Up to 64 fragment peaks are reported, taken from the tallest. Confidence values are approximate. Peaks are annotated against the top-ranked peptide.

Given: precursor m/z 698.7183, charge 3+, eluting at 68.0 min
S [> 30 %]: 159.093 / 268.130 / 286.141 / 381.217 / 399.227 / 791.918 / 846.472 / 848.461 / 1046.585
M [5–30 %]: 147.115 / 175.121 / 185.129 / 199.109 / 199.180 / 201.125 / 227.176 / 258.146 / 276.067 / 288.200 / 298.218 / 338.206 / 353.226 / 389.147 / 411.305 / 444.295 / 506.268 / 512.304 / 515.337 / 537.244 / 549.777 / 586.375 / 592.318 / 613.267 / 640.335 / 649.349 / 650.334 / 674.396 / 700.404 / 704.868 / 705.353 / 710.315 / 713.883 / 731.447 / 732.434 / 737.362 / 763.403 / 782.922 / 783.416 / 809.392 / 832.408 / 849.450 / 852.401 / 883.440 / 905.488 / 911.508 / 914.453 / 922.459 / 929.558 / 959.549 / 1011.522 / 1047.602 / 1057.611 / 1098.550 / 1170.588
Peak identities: y(1) = 175.121, y(2) = 288.200, y(4) = 444.295, y(7) = 731.447, y(8) = 846.472, y(9) = 959.549, y(10) = 1046.585, y(11)++ = 592.318, y(13)++ = 649.349, y(15)++ = 763.403, y(16)++ = 791.918, y(17)++ = 848.461, b(2) = 199.109, b(3) = 286.141, b(4) = 399.227, b(5) = 512.304, y(13)-H2O++ = 640.335, y(14)-H2O++ = 704.868, y(14)-NH3++ = 705.353, y(16)-H2O++ = 782.922, b(3)-H2O = 268.130, b(4)-H2O = 381.217, a(3) = 258.146, LI-CO internal = 199.180, SL internal = 201.125, LI internal = 227.176, y(16)-H2O++ M+1 = 783.416
Best hit: [Formyl]-VASLIGVEGGHSIDSSLGVLR
Confidence in the match: 0.90
Mods: formylation on the N-terminus | Elemental formula: C90H152N26O31 | Error: +10.2 ppm | Bonds covered: 14 of 20 | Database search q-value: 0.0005 | Protein: Dipeptidase 1 (DPEP1, P16444) | Order taken from the database: V1-A2, V7-E8, S15-L17, G18-V19

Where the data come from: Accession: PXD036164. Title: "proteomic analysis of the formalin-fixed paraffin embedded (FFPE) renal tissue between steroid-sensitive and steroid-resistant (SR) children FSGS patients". The sample originates from Homo sapiens. Sample conditions: material: kidney biopsy, formalin-fixed paraffin-embedded; clinical group: focal segmental glomerulosclerosis (children). Peptides were generated by digestion with trypsin. Run on Q Exactive HF, fragmented with HCD.